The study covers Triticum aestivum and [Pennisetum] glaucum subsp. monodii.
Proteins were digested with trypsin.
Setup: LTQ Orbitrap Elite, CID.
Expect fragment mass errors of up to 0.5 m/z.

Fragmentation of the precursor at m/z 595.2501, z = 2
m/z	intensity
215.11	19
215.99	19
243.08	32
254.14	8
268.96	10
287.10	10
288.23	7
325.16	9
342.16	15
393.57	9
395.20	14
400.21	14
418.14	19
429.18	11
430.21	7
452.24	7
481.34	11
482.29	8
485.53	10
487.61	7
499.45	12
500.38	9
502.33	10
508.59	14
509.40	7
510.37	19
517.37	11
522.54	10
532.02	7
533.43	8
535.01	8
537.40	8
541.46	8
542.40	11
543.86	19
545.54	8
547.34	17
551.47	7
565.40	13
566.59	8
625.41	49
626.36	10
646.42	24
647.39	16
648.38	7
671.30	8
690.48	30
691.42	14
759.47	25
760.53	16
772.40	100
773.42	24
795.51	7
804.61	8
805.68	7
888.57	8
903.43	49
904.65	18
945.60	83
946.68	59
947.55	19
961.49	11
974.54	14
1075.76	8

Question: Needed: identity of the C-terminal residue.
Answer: The residue is arginine (R).

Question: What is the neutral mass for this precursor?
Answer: Result 1188.486 Da; calc: (m/z − 1.00728) × 2.

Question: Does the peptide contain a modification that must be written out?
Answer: Negative.

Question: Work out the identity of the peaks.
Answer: 215.11 is y2-NH3 | 215.99 is b3 | 287.10 is b4 | 395.20 is y3 | 400.21 is b5-H2O | 418.14 is b5 | 452.24 is y7++ | 510.37 is y4 | 547.34 is b6-H2O | 565.40 is b6 | 625.41 is y5 | 626.36 is y5 iso1 | 772.40 is y6 | 773.42 is y6 iso1 | 795.51 is b8 | 903.43 is y7 | 974.54 is y8

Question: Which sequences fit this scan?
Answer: SGAAMFDDYGR
Est. probability: 99%
Also possible: n/a